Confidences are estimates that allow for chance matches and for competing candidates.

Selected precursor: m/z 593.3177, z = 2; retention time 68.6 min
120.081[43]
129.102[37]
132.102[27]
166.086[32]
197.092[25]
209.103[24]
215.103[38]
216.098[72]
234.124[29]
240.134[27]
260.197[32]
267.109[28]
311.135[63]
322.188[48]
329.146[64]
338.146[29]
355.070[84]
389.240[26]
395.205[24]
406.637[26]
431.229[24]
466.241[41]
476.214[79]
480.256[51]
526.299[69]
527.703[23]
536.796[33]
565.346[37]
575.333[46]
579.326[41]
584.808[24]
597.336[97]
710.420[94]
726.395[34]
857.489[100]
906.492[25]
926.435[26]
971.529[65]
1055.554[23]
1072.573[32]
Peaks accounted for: 132.102 is y(1)+, 260.197 is y(2)+, 389.240 is y(3)+, 526.299 is y(4)+, 597.336 is y(5)+, 710.420 is y(6)+, 857.489 is y(7)+, 971.529 is y(8)+, 1072.573 is y(9)+, 536.796 is y(9)++, 215.103 is b(2)+, 329.146 is b(3)+, 476.214 is b(4)+, 926.435 is b(8)+, 579.326 is y(5)-H2O+, 1055.554 is y(9)-NH3+, 197.092 is b(2)-H2O+, 311.135 is b(3)-H2O+, 584.808 is precursor-NH3++, 209.103 is internal AH, 216.098 is internal TN, 267.109 is internal HE, 322.188 is internal LAH, 338.146 is internal AHE, 395.205 is internal HEK, 466.241 is internal AHEK, 120.081 is imm. F
Assignment: (+42.01)-ATNFLAHEKI (confidence 99%)
Mods: acetylation on the N-terminus
Calculated monoisotopic mass: 1184.6190 Da
Mass error: +1.6 ppm
Bonds covered: 9 of 9
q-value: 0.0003
Protein match: Elongation factor 1-delta (EEF1D, P29692)
Location: 2-11
Organism: Homo sapiens

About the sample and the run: The sample comes from Homo sapiens. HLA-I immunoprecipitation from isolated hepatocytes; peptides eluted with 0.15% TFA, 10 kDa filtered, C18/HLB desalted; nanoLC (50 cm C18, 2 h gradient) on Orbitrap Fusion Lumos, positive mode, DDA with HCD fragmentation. Sample conditions: extract: HLA-I bound peptides (immunoprecipitation). The experiment did not involve protease digestion of the sample. Fragment spectra were generated by HCD and measured on Orbitrap Fusion Lumos.